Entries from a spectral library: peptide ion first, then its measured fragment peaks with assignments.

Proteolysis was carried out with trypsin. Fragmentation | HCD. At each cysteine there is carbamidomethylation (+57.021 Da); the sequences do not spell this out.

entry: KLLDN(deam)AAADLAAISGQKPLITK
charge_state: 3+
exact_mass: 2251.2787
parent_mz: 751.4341
peakList:
- [171.149, 13]
- [199.180, 89, "internal-LL-CO"]
- [201.123, 15, "internal-IS"]
- [211.144, 17, "internal-PL"]
- [227.175, 100, "internal-LL"]
- [244.165, 40]
- [248.160, 33, "y2"]
- [300.156, 15, "internal-ADL"]
- [315.203, 21]
- [324.229, 13, "internal-PLI"]
- [326.244, 39]
- [444.246, 14]
- [470.302, 16, "b4"]
- [486.298, 15, "y9(2+)"]
- [514.280, 13]
- [549.297, 20, "b11(2+)"]
- [571.382, 56, "y5"]
- [585.321, 31, "b5"]
- [630.346, 22]
- [638.353, 13, "b6-H2O"]
- [724.443, 20]
- [745.764, 16, "p-NH3(3+)"]
- [777.417, 35, "b16(2+)"]
- [834.489, 18, "y17(2+)"]
- [884.561, 27, "y8"]
- [913.463, 70, "b9"]
- [947.522, 32]
- [949.513, 13, "y19(2+)"]
- [961.521, 21]
- [971.588, 72, "y9"]
- [1006.060, 16, "y20(2+)"]
- [1026.547, 24, "b10"]
- [1076.560, 49]
- [1084.678, 19, "y10"]
- [1097.580, 15, "b11"]
- [1155.715, 23, "y11"]
- [1168.621, 34, "b12"]
- [1175.630, 51]
- [1274.699, 30]
- [1275.682, 35]
Conf.: 0.98